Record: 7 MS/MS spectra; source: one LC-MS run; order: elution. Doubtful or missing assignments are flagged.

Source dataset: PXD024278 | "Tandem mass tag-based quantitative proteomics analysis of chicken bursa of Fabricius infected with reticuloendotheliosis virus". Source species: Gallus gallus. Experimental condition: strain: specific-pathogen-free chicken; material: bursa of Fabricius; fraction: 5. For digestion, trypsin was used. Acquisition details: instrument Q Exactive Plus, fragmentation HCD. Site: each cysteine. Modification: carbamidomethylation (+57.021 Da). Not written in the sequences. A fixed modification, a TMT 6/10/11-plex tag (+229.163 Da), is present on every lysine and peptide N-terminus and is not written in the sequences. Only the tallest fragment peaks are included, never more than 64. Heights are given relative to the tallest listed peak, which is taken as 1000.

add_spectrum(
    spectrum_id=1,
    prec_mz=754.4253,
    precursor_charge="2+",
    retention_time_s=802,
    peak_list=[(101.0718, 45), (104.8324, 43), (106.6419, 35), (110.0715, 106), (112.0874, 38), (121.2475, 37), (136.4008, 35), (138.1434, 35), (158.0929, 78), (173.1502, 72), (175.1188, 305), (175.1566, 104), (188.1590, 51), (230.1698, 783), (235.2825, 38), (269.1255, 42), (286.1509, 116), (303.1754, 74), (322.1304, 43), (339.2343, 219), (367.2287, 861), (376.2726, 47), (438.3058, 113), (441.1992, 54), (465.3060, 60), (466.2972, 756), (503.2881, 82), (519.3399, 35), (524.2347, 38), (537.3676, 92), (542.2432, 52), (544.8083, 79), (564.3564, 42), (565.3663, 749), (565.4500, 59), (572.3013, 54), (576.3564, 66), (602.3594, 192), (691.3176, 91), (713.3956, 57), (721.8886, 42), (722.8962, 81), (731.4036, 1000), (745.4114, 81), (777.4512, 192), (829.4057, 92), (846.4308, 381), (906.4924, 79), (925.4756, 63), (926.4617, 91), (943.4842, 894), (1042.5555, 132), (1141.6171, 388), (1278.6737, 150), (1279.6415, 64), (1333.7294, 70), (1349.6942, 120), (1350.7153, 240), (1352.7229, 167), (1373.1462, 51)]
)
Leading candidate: HVVPN[Deamidated]EVTVQR
Conf.: very high
Also possible: none close
Error: +0.2 ppm; Intensity explained: 80%; Bond coverage: 9 of 10; Protein match: Gelsolin (GSN, O93510); Protein's organism: Gallus gallus
Peak identities:
731.4036 y(6)
943.4842 y(8)
367.2287 b(1)
230.1698 whole tag
466.2972 b(2)
565.3663 b(3)
1141.6171 y(10)
846.4308 y(7)
175.1188 y(1)
339.2343 a(1)
602.3594 y(5)
777.4512 b(5)
1042.5555 y(9)
286.1509 y(2)-NH3
438.3058 a(2)
110.0715 immonium H
829.4057 y(7)-NH3
537.3676 a(3)
926.4617 y(8)-NH3
503.2881 y(4)
745.4114 prec-H2O²⁺
906.4924 b(6)
158.0929 y(1)-NH3
303.1754 y(2)
1333.7294 b(10)
925.4756 y(8)-H2O
713.3956 y(6)-H2O
441.1992 int. VPN[Deamidated]E
542.2432 int. PN[Deamidated]EVT
101.0718 immonium Q
112.0874 immonium R-NH3

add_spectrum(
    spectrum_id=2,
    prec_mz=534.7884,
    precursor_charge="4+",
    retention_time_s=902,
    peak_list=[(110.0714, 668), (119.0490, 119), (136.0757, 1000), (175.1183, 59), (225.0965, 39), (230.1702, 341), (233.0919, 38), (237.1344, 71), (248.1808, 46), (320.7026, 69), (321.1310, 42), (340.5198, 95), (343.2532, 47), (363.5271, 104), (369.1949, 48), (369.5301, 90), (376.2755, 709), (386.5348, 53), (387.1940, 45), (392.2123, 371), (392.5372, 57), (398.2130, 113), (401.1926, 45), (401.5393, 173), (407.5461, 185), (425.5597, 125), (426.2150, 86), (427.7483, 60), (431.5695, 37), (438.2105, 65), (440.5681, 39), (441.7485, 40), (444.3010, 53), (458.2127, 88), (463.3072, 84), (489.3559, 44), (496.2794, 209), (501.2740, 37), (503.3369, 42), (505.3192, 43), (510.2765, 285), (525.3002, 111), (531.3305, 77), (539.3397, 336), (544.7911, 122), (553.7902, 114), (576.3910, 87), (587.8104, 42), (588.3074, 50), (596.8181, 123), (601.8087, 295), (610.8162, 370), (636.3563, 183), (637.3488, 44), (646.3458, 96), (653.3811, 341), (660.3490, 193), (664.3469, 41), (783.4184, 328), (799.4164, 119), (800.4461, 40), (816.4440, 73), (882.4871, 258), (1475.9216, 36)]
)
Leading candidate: LTSHDVHSNVYNYK with an M+1 precursor
Conf.: very high
Also possible: none close
Intensity explained: 74%; Bond coverage: 12 of 13; Protein match: 60S ribosomal export protein NMD3 (NMD3, E1BTL9); Protein's organism: Gallus gallus
Peak identities:
136.0757 immonium Y
376.2755 y(1)
110.0714 immonium H
392.2123 b(5)²⁺
610.8162 b(9)²⁺
230.1702 whole tag
653.3811 y(3)
539.3397 y(2)
783.4184 b(5)
601.8087 b(9)-H2O²⁺
510.2765 b(7)²⁺
882.4871 b(6)
660.3490 b(10)²⁺
407.5461 b(9)³⁺
636.3563 y(3)-NH3
544.7911 b(8)-H2O²⁺
799.4164 y(4)-NH3
553.7902 b(8)²⁺
340.5198 b(7)³⁺
369.5301 b(8)³⁺
531.3305 b(3)
816.4440 y(4)
237.1344 int. VH
438.2105 int. VHSN
444.3010 b(2)
343.2532 b(1)
503.3369 a(3)
441.7485 b(6)²⁺
440.5681 b(10)³⁺
225.0965 int. SH
501.2740 b(7)-H2O²⁺

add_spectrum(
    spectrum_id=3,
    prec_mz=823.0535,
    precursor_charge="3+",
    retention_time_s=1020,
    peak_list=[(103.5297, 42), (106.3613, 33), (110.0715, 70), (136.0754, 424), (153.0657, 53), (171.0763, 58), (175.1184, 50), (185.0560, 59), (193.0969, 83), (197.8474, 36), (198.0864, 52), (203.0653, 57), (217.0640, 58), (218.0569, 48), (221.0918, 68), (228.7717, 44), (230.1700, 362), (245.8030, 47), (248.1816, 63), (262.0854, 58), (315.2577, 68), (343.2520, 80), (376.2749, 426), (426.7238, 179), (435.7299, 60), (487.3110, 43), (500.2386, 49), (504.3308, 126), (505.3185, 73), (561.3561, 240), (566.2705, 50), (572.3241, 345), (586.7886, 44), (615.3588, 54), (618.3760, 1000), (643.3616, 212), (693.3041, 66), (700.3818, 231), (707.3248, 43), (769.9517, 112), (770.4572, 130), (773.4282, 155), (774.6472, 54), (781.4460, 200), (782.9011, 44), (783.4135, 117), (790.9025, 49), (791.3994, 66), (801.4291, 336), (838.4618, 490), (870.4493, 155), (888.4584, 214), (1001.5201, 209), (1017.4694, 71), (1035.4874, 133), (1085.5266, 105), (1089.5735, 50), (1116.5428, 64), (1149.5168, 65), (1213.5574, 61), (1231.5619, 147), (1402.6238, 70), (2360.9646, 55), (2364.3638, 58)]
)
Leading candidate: IGGDAGTSM[Oxidation]NSN[Deamidated]DYGYGGQK
Conf.: moderate
Also possible: IGGDAGTSM[Oxidation]N[Deamidated]SNDYGYGGQK (very low)
Peak identities for the first candidate:
618.3760 y(4)
838.4618 y(6)
376.2749 y(1)
136.0754 immonium Y
230.1700 whole tag
572.3241 b(4)
801.4291 b(7)
561.3561 y(3)
700.3818 b(6)
888.4584 b(8)
643.3616 b(5)
1001.5201 y(7)
781.4460 y(5)
870.4493 b(8)-H2O
1231.5619 y(9)
1035.4874 b(9)
504.3308 y(2)
783.4135 b(7)-H2O
193.0969 int. YG-CO
343.2520 b(1)
1017.4694 b(9)-H2O
1402.6238 b(13)-CH4SO
315.2577 a(1)
221.0918 int. YG
1116.5428 y(8)
1213.5574 y(9)-H2O
185.0560 int. SN[Deamidated]-H2O
262.0854 int. M[Oxidation]N
203.0653 int. SN[Deamidated]
487.3110 y(2)-NH3

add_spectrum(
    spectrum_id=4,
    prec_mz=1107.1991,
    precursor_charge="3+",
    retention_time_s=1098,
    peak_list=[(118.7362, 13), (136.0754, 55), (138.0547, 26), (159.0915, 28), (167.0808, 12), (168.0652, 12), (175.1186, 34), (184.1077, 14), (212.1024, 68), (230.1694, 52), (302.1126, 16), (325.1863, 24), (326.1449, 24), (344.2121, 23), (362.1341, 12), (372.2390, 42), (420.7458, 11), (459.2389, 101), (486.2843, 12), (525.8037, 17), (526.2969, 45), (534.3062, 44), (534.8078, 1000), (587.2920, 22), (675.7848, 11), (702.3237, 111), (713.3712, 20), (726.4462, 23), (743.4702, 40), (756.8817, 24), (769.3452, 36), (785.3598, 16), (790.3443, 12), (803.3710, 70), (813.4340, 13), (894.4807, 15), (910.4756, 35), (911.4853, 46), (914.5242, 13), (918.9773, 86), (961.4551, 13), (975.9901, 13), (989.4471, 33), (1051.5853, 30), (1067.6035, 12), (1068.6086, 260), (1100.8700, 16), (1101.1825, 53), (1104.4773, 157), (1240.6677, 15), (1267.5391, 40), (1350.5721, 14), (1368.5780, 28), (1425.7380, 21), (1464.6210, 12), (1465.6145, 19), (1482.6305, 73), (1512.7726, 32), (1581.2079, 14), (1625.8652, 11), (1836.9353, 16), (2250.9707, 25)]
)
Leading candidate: NDQDTWDYTNPNLSGQGDPGGNPNKR with an M+1 precursor
Conf.: very high
Also possible: none close
Intensity explained: 89%; Bond coverage: 18 of 25; Protein match: Heterogeneous nuclear ribonucleoprotein L (LOC101749377, A0A8V0Y526); Protein's organism: Gallus gallus
Peak identities:
534.8078 y(8)²⁺
1068.6086 y(8)
1104.4773 b(7)
702.3237 b(4)
459.2389 b(2)
918.9773 y(16)²⁺
1482.6305 b(10)
803.3710 b(5)
212.1024 int. NP
136.0754 immonium Y
1101.1825 prec-NH3³⁺
230.1694 whole tag
526.2969 y(8)-NH3²⁺
372.2390 y(4)²⁺
1267.5391 b(8)
743.4702 y(4)
175.1186 y(1)
989.4471 b(6)
1512.7726 y(13)
1051.5853 y(8)-NH3
159.0915 immonium W
1368.5780 b(9)
2250.9707 b(18)
325.1863 int. PNL
326.1449 int. NPN
756.8817 y(13)²⁺
726.4462 y(4)-NH3
344.2121 b(1)
587.2920 b(3)
1425.7380 y(12)
713.3712 y(12)²⁺
1465.6145 b(10)-NH3
302.1126 int. WD
785.3598 b(5)-H2O
1836.9353 y(16)
1240.6677 y(10)
184.1077 int. NP-CO
1350.5721 b(9)-H2O
961.4551 a(6)
975.9901 y(17)²⁺
813.4340 y(14)²⁺
486.2843 y(7)²⁺
1464.6210 b(10)-H2O
1625.8652 y(14)
420.7458 y(5)-NH3²⁺

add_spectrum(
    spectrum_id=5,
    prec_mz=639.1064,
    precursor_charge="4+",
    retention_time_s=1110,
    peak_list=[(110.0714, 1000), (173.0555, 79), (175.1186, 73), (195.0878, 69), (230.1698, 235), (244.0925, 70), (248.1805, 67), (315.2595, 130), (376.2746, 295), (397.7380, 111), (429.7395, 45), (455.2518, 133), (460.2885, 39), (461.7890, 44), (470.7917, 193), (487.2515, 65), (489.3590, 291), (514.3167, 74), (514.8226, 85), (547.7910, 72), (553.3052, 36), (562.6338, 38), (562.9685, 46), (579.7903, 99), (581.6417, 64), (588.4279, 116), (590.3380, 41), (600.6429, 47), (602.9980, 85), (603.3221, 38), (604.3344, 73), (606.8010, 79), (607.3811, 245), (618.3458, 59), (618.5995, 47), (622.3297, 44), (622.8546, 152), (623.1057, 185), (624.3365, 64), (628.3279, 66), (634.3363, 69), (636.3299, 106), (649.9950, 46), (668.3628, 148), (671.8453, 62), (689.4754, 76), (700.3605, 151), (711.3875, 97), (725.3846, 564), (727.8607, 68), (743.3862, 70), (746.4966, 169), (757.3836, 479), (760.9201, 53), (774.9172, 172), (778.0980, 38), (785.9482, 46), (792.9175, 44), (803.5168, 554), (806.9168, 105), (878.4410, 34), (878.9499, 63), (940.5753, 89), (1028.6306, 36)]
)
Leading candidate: IM[Oxidation]RPDDANIAGNVHGGTVLK with an M+1 precursor
Conf.: high
Also possible: none close
Intensity explained: 58%; Bond coverage: 14 of 19; Protein match: palmitoyl-CoA hydrolase (ACOT7, A0A8V0ZAB8); Protein's organism: Gallus gallus
Peak identities:
110.0714 immonium H
803.5168 y(6)
757.3836 b(12)²⁺
376.2746 y(1)
489.3590 y(2)
230.1698 whole tag
470.7917 y(7)²⁺
623.1057 prec-CH4SO⁴⁺ M+1
746.4966 y(5)
622.8546 prec-CH4SO⁴⁺
700.3605 b(11)²⁺
315.2595 a(1)
588.4279 y(3)
636.3299 b(9)²⁺
806.9168 b(13)²⁺
579.7903 b(8)²⁺
940.5753 y(7)
689.4754 y(4)
195.0878 int. HG
487.2515 b(6)²⁺
671.8453 b(10)²⁺
429.7395 b(5)²⁺
461.7890 y(7)-H2O²⁺

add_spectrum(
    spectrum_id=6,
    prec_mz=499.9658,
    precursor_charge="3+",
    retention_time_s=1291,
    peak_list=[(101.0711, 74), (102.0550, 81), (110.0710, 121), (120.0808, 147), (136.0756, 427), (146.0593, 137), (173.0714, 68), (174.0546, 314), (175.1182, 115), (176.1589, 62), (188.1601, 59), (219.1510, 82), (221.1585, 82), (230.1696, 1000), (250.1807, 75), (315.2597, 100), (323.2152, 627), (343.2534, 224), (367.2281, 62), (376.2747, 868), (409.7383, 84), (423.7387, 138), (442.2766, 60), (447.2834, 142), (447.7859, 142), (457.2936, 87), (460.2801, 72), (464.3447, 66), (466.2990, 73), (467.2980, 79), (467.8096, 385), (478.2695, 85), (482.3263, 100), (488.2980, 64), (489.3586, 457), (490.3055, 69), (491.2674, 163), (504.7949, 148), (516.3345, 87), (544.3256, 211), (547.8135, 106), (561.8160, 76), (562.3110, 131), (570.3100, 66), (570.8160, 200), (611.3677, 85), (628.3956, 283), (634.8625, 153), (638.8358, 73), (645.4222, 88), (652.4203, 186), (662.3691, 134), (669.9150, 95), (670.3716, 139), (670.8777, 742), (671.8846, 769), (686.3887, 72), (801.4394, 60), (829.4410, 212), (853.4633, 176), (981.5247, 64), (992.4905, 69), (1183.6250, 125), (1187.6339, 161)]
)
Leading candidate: IREW[Dioxidation]YLK
Conf.: high
Also possible: none close
Error: -0.1 ppm; Intensity explained: 40%; Bond coverage: 6 of 6
Peak identities:
230.1696 whole tag
376.2747 y(1)
489.3586 y(2)
136.0756 immonium Y
628.3956 b(3)
343.2534 b(1)
829.4410 b(4)-NH3
652.4203 y(3)
853.4633 y(4)-NH3
491.2674 y(5)-H2O²⁺
423.7387 b(4)²⁺
315.2597 a(1)
482.3263 b(2)-NH3
611.3677 b(3)-NH3
102.0550 immonium E
250.1807 b(2)²⁺
981.5247 y(5)-H2O

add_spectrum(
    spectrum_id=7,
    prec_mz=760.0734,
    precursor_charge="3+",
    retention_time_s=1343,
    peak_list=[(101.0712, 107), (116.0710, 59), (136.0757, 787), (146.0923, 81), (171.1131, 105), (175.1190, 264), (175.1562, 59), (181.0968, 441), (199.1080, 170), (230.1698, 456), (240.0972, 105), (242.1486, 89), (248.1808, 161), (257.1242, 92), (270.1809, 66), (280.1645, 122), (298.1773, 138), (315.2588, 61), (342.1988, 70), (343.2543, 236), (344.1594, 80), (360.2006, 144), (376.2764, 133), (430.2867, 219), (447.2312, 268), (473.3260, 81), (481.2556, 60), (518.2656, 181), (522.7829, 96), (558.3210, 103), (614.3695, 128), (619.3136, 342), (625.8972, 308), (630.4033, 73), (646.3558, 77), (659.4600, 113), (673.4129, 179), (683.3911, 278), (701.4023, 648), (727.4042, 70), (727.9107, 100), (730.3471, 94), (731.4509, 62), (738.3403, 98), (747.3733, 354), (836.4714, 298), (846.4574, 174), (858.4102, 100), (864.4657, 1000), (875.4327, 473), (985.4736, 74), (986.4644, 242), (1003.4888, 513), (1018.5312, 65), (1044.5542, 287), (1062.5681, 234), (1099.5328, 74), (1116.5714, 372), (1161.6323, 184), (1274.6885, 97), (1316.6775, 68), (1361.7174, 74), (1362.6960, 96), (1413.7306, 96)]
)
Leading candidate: LSPSSYPTVIQQQTASGQR with an M+1 precursor
Conf.: very high
Also possible: none close
Intensity explained: 79%; Bond coverage: 16 of 18; Protein match: Nuclear factor of activated T cells 2 (NFATC2, E1C473); Protein's organism: Gallus gallus
Peak identities:
864.4657 b(6)
136.0757 immonium Y
701.4023 b(5)
1003.4888 y(9)
875.4327 y(8)
230.1698 whole tag
181.0968 int. PT-H2O
1116.5714 y(10)
747.3733 y(7)
619.3136 y(6)
836.4714 a(6)
1044.5542 b(8)-H2O
683.3911 b(5)-H2O
447.2312 y(4)
175.1190 y(1)
986.4644 y(9)-NH3
343.2543 b(1)
1062.5681 b(8)
430.2867 b(2)
1161.6323 b(9)
518.2656 y(5)
846.4574 b(6)-H2O
199.1080 int. PT
360.2006 y(3)
298.1773 int. PTV
614.3695 b(4)
280.1645 int. PTV-H2O
101.0712 immonium Q
171.1131 int. PT-CO
858.4102 y(8)-NH3
1413.7306 y(13)
730.3471 y(7)-NH3
257.1242 int. QQ
242.1486 int. IQ
985.4736 y(9)-H2O
1316.6775 y(12)
315.2588 a(1)